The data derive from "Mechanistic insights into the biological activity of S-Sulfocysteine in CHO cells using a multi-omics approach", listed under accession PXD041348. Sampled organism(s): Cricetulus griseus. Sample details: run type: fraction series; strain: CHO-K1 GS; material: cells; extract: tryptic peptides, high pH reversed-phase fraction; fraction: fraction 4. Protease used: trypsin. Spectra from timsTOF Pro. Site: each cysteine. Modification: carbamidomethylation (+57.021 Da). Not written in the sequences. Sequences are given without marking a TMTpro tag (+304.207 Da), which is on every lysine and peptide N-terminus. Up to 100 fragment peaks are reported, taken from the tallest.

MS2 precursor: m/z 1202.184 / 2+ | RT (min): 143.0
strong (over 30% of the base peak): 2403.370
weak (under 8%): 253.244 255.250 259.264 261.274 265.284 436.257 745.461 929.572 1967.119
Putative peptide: MPIVGLGTWQSPPGQVK 0.60
Observed mass: 2402.353 Da
Interpreted peaks: {"436.257": "b1", "745.461": "b4", "929.572": "y6", "2403.370": "p"}